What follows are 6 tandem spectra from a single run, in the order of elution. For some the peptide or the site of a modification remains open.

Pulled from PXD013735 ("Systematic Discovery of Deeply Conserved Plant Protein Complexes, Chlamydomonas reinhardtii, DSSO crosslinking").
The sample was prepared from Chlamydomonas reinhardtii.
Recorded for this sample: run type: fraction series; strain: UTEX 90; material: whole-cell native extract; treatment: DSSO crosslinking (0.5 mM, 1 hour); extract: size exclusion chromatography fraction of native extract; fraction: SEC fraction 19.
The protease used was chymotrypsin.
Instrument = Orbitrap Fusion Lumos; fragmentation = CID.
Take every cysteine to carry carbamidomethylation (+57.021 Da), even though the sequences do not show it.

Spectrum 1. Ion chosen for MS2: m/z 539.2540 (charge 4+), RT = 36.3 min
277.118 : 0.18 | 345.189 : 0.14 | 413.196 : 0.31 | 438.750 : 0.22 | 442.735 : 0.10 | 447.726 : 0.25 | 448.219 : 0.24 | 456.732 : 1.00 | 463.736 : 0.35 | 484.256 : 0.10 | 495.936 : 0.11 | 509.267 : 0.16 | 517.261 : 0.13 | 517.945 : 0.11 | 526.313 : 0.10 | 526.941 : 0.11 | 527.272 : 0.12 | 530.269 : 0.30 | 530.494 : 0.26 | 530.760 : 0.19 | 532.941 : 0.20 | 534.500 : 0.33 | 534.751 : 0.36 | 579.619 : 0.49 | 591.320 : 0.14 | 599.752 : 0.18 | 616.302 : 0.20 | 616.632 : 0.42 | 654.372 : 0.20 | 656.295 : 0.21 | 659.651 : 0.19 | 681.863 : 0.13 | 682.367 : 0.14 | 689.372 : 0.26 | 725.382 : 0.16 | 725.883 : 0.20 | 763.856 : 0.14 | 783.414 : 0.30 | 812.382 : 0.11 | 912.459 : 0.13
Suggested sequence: CQQPLSKIEEDTDRDRY picked at isotope +1
Estimated confidence: 0.90
Calculated monoisotopic mass: 2151.9855 Da | Cleavages seen: 5 of 16 | Neutral mass: 2152.987 Da (M+1 peak)
Annotation:
y14+++: 579.619
parent-NH3++++: 534.751
parent-H2O++++: 534.500
y6++: 413.196
y10++: 656.295
y9++: 599.752
y12++: 763.856

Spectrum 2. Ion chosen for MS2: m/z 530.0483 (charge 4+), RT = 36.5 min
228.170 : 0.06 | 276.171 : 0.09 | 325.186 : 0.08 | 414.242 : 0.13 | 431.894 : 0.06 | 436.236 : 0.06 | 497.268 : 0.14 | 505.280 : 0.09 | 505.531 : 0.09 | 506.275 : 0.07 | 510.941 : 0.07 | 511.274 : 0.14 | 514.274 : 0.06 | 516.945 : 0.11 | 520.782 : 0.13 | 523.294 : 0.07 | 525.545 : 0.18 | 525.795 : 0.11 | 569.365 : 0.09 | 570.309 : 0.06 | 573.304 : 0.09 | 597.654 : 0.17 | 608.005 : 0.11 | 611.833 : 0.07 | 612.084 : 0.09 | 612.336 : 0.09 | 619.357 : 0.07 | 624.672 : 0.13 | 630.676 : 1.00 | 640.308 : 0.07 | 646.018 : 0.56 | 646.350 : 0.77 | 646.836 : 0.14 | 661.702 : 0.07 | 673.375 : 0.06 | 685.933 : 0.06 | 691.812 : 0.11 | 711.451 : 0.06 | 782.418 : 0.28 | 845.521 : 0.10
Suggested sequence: VKVLEQKFGIVKGTMTTTH
Estimated confidence: 0.80
Neutral mass: 2116.164 Da
Annotation:
y17+++: 630.676
parent-H2O++++: 525.545
y16+++: 597.654
y12++: 646.836
y14+++: 516.945
parent-NH3++++: 525.795
y18++++: 505.280
y11++: 573.304
y18++++ iso1: 505.531
b5: 569.365
b2: 228.170
y18+++: 673.375

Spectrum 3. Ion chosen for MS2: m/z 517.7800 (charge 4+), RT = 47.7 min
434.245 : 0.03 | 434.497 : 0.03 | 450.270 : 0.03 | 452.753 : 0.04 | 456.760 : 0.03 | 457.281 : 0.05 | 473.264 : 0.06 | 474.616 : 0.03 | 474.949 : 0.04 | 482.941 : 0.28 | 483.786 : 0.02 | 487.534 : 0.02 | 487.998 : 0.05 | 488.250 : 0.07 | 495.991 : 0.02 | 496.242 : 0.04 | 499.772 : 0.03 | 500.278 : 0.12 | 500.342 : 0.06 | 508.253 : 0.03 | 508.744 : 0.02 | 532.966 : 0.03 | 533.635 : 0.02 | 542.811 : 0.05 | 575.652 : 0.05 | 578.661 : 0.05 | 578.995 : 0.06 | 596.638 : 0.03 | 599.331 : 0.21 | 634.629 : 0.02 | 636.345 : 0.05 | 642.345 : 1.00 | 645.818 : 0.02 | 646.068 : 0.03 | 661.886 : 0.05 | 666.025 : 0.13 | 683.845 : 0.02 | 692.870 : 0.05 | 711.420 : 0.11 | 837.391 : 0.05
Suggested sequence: AAEAQQRLDPIAEKAKAAW picked at isotope +1
Estimated confidence: 0.80
Neutral mass: 2067.091 Da (M+1 peak)
Annotation:
y17+++: 642.345
y16+++: 599.331
y18+++: 666.025
y15+++: 575.652
y10++: 542.811
y18++++: 499.772
y14+++: 532.966

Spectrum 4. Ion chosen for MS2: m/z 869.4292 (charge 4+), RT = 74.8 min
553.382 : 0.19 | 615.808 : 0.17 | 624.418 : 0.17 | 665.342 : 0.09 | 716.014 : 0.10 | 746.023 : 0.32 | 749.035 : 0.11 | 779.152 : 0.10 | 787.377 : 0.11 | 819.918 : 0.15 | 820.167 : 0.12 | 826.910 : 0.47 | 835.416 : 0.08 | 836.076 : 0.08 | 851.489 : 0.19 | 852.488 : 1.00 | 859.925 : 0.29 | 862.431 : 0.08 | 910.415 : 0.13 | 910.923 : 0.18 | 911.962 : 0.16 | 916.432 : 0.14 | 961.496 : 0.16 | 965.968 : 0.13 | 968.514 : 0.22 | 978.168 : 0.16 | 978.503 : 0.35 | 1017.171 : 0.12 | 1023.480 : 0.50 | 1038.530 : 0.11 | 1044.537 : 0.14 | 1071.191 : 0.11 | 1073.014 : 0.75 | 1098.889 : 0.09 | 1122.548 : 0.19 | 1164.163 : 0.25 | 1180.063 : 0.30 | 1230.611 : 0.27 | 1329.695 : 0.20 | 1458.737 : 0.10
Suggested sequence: RLAIVAGGDDFDVVDVNYQEQKSDREKYPF picked at isotope +1
Estimated confidence: 0.90
Calculated monoisotopic mass: 3472.6899 Da | Cleavages seen: 10 of 29 | Neutral mass: 3473.688 Da (M+1 peak)
Annotation:
y17++: 1073.014
y16++: 1023.480
y19++: 1180.063
b12: 1230.611
b10: 968.514
b5: 553.382
y18++: 1122.548
b6: 624.418
b12++: 615.808
y14++: 916.432
y15++: 965.968
b28+++: 1071.191
b13++: 665.342

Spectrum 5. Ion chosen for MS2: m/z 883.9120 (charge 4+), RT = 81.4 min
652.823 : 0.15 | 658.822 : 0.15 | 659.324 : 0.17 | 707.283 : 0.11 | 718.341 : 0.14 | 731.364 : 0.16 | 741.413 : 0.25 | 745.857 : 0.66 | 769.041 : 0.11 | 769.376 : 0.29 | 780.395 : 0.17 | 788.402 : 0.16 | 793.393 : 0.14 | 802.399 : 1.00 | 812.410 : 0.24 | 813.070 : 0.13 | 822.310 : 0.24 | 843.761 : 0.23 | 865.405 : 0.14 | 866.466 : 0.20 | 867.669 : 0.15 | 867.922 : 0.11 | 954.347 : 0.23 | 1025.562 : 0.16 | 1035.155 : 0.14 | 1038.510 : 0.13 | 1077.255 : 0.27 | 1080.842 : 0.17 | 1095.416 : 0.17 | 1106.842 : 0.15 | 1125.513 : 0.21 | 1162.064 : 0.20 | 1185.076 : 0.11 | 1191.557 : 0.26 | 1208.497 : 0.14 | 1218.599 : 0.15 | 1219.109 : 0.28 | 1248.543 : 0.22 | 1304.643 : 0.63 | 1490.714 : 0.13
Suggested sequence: GGVPKPPAGGNPDSNTLISDM[Oxidation]TTVICLDDYHCL picked at isotope +2
Estimated confidence: 0.60
Neutral mass: 3531.619 Da (M+2 peak)
Annotation:
b25++ iso1: 1219.109
y6: 822.310
b24++: 1162.064
y8: 1095.416
b17++: 780.395
b25++: 1218.599
y9: 1208.497
y5: 707.283

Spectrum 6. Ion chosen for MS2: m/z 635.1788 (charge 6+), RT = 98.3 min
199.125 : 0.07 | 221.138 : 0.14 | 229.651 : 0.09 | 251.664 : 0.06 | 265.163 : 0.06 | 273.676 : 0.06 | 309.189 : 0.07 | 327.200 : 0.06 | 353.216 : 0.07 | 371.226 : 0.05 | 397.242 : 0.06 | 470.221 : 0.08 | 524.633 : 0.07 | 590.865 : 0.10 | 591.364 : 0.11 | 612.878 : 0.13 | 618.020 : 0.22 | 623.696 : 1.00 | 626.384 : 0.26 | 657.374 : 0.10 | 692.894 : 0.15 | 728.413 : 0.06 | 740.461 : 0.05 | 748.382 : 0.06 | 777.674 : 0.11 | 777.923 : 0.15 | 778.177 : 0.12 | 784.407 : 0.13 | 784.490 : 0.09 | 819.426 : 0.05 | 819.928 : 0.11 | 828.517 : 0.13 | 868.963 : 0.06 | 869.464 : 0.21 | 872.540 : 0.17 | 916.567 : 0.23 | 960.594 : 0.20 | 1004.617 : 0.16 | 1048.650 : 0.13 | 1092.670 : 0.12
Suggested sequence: ANREQVDAARAELAAAQVKASQAAAALLDADKRVAEL picked at isotope +1
Estimated confidence: 0.60
Neutral mass: 3805.029 Da (M+1 peak)
Annotation:
y13++: 692.894
b16++ iso1: 819.928
y12++: 657.374
b14++: 748.382
y14++: 728.413
b16++: 819.426